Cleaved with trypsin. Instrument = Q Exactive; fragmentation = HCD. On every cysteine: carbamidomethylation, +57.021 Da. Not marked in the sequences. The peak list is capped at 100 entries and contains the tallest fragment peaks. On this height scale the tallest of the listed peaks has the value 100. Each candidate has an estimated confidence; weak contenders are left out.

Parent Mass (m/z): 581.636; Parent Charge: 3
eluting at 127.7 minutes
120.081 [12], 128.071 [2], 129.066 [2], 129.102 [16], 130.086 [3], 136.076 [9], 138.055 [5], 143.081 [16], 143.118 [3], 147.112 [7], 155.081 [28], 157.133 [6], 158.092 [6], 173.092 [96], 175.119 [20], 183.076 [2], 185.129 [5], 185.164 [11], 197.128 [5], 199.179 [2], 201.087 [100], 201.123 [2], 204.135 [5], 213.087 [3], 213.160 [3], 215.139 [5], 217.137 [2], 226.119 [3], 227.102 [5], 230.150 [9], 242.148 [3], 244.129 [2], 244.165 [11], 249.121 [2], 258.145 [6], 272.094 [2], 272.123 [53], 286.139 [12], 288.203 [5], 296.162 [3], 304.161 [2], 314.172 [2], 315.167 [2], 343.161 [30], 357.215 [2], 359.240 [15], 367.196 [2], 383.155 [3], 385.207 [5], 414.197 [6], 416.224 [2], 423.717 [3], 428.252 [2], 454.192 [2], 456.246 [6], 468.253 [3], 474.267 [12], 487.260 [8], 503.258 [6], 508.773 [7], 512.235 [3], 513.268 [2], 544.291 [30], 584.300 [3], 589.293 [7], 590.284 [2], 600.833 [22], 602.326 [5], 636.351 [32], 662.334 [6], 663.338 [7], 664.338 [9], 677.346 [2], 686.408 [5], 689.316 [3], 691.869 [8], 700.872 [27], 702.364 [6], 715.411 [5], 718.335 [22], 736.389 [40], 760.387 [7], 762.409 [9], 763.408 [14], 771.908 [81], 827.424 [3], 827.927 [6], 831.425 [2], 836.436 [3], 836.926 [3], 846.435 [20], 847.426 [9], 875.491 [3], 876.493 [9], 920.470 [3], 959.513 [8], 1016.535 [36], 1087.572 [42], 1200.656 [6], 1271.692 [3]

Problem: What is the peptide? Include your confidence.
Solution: AEAAEAIAGLKEDDAIR
Confidence: secure, 99%

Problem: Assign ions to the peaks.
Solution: 201.087 b2+; 173.092 a2+; 771.908 y15++; 272.123 b3+; 1087.572 y10+; 736.389 y14++; 1016.535 y9+; 636.351 y12++; 343.161 b4+; 544.291 y10++; 700.872 y13++; 718.335 y6+; 600.833 y11++; 846.435 y7+; 175.119 y1+; 143.081 int AA; 359.240 y3+; 474.267 y4+; 230.150 int KE-CO; 959.513 y8+; 691.869 y13-H2O++; 508.773 y9++; 589.293 y5+; 1200.656 y11+; 157.133 int AI-CO; 158.092 y1-NH3+; 258.145 int KE; 827.927 y16-H2O++ isotope; 185.129 int AI; 385.207 int AEAI; 288.203 y2+; 827.424 y16-H2O++; 423.717 y7++; 1271.692 y12+; 242.148 int IAG; 296.162 int EAI-H2O; 836.436 y16++; 315.167 a4+; 183.076 b2-H2O+; 244.129 a3+; 129.066 int AG; 428.252 int GLKE; 314.172 int EAI; 454.192 b5-H2O+

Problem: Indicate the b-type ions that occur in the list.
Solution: b2, b3 and b4.

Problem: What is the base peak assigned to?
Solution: The annotation at m/z 201.087 is b2+, which stands for the first 2 residues (AE), charge 1+.

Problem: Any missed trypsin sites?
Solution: Missed cleavages: 1; C-terminal to K11.